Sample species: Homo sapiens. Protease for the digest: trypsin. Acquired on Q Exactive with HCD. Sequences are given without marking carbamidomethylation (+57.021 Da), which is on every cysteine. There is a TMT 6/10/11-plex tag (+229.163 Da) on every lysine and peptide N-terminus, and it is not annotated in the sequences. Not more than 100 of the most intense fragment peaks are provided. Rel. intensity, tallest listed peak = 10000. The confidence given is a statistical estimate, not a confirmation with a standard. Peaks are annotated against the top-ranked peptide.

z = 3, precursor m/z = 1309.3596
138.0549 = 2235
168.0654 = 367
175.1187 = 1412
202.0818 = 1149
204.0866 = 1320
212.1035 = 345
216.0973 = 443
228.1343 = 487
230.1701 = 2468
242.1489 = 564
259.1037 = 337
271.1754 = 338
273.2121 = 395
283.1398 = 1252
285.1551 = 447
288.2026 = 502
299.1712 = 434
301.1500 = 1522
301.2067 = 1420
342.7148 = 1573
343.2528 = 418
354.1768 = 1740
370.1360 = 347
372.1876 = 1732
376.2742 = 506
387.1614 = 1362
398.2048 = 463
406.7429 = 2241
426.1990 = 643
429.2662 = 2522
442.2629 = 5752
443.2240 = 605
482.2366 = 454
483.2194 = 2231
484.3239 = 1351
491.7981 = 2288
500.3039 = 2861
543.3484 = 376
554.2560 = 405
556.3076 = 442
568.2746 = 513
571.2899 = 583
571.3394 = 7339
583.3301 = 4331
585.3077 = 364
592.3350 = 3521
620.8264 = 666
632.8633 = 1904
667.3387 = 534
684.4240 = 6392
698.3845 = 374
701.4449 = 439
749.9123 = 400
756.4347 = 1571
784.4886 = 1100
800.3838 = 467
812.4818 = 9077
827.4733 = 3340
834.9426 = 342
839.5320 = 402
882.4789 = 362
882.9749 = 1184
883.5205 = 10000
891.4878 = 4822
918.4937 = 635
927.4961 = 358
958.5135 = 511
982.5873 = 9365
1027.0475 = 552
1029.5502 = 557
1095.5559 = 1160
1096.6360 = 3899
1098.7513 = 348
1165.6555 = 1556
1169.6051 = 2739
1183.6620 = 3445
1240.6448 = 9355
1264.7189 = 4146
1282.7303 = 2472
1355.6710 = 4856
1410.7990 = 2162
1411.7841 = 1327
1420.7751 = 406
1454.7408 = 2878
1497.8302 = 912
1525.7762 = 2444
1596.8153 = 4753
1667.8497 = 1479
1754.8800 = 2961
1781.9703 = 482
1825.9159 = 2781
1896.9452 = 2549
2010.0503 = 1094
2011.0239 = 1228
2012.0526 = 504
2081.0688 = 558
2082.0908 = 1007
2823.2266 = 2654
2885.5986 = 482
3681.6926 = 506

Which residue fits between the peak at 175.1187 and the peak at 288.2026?
The spacing comes out at 113.0839. That corresponds to leucine or isoleucine (L/I), residue mass 113.0841.

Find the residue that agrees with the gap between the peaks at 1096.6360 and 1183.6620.
Delta = 87.0260; match: serine (S) (residue mass 87.0320).

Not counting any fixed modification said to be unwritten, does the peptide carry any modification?
Modified: yes (oxidation on M29).

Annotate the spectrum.
y(1) +R = 175.1187; y(2) +L = 288.2026; y(4) +PV = 484.3239; y(7) +GQS = 756.4347; y(8) +A = 827.4733; y(9) +M = 958.5135; y(10) +A = 1029.5502; b(1) +A = 301.2067; b(2) +Q = 429.2662; b(3) +A = 500.3039; b(4) +A = 571.3394; b(5) +L = 684.4240; b(6) +Q = 812.4818; b(7) +A = 883.5205; b(8) +V = 982.5873; b(9) +N = 1096.6360; b(10) +S = 1183.6620; b(11) +V = 1282.7303; b(12) +Q = 1410.7990; b(13) +S = 1497.8302; b(16) +GNL = 1781.9703; y(2)-NH3 = 271.1754; y(12)-CH4SO = 1169.6051; y(13)-CH4SO = 1240.6448; y(14)-CH4SO = 1355.6710; y(15)-CH4SO = 1454.7408; y(16)-CH4SO = 1525.7762; y(17)-CH4SO = 1596.8153; y(18)-CH4SO = 1667.8497; y(19)-CH4SO = 1754.8800; y(20)-CH4SO = 1825.9159; y(22)-CH4SO = 2010.0503; y(23)-CH4SO = 2081.0688; b(10)-H2O = 1165.6555; b(11)-H2O = 1264.7189; a(1) = 273.2121; a(4) = 543.3484; a(6) = 784.4886; int. NS = 202.0818; int. QS = 216.0973; int. VQ = 228.1343; int. LQ = 242.1489; int. SGN = 259.1037; int. VNS-H2O = 283.1398; int. AVN = 285.1551; int. QAV = 299.1712; int. VNS = 301.1500; int. AVNS = 372.1876; int. QSGN = 387.1614; intact tag = 230.1701

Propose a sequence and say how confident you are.
AQAALQAVNSVQSGNLALAASAAAVDAGM(ox)AMAGQSPVLR
Chance of being right: 90%
Lower-ranked matches: none in contention

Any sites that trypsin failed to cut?
It has none.

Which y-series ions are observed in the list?
y1, y2, y4, y7, y8, y9 and y10.

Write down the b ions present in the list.
b1, b2, b3, b4, b5, b6, b7, b8, b9, b10, b11, b12, b13 and b16.